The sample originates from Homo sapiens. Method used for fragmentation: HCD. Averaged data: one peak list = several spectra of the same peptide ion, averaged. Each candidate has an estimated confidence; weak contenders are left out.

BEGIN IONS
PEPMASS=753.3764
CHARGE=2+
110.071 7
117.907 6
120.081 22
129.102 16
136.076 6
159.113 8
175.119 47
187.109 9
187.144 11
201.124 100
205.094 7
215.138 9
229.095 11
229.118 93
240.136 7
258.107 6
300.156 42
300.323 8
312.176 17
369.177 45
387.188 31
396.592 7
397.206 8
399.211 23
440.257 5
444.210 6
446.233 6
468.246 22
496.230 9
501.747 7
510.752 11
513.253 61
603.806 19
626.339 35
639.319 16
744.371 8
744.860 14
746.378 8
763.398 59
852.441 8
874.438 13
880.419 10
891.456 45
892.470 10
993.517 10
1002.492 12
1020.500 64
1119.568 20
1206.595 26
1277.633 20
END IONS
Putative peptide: DLASVEQHINSHR (very high, 99%)
Theoretical neutral mass: 1504.7383 Da; Intensity explained: 87%; Source protein: Desmoplakin (DSP, P15924); Location: 210-222; Species: Homo sapiens
Peak labels:
m/z 110.07: H immonium
m/z 159.11: int. SV-CO
m/z 175.12: y1+
m/z 187.11: int. SV
m/z 201.12: a2+
m/z 229.12: b2+
m/z 258.11: int. EQ
m/z 300.16: b3+
m/z 312.18: y2+
m/z 369.18: b4-H2O+
m/z 387.19: b4+
m/z 399.21: y3+
m/z 444.21: int. SVEQ
m/z 446.23: y7++
m/z 468.25: b5-H2O+
m/z 496.23: y4-NH3+
m/z 501.75: y8-H2O++
m/z 510.75: y8++
m/z 513.25: y4+
m/z 603.81: y10++
m/z 626.34: y5+
m/z 639.32: y11++
m/z 744.37: p-H2O++
m/z 744.86: p-NH3++
m/z 746.38: y6-NH3+
m/z 763.40: y6+
m/z 874.44: y7-NH3+
m/z 880.42: b8+
m/z 891.46: y7+
m/z 892.47: y7+ iso1
m/z 1002.49: y8-H2O+
m/z 1020.50: y8+
m/z 1119.57: y9+
m/z 1206.60: y10+
m/z 1277.63: y11+